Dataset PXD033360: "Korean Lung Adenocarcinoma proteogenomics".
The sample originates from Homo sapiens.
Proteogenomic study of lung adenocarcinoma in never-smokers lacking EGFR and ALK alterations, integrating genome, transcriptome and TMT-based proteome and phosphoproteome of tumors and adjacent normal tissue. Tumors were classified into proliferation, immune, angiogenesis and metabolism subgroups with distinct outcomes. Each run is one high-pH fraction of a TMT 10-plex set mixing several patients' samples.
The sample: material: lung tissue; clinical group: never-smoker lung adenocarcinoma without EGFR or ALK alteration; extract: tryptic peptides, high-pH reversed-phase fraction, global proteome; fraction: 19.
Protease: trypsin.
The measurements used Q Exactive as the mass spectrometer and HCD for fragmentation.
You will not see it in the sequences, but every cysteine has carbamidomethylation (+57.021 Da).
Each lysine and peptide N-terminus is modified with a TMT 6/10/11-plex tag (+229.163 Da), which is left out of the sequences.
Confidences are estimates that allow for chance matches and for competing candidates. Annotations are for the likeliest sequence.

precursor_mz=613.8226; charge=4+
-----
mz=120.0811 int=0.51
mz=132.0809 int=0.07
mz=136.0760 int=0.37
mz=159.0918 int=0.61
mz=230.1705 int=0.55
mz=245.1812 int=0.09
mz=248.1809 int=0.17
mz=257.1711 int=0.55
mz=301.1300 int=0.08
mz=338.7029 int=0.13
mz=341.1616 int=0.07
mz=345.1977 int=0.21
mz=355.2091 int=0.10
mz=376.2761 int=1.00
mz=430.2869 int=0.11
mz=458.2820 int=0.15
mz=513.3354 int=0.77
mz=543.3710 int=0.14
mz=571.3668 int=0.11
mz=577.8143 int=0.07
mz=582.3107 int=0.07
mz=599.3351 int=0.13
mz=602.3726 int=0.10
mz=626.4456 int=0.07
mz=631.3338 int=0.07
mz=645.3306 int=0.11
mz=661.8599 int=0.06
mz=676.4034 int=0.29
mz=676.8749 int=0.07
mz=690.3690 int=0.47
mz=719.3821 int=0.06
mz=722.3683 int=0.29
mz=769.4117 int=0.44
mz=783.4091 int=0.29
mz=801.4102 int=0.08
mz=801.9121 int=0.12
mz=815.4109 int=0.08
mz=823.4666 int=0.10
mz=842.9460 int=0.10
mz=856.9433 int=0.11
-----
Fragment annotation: y1 at 376.2761; y2 at 513.3354; y2^2 at 257.1711; y3 at 676.4034; y3^2 at 338.7029; y4 at 823.4666; y7^2 at 582.3107; b1 at 345.1977; b2 at 458.2820; b3 at 571.3668; b9^2 at 645.3306; b11^2 at 722.3683; b12^2 at 815.4109; a2 at 430.2869; a3 at 543.3710; int(YH) at 301.1300; int(PGW) at 341.1616; imm(F) at 120.0811; imm(Y) at 136.0760; imm(W) at 159.0918; intact tag at 230.1705
Interpretation: DIIM[Oxidation]RPSCAPGWFYHK
Confidence: 0.80
Close rivals: DIIMRP[Oxidation]SCAPGWFYHK (0.10); DIIMRPSCAP[Oxidation]GWFYHK (0.05)
Localization is not certain.
Protein's organism: Homo sapiens
Precursor neutral mass: 2451.261 Da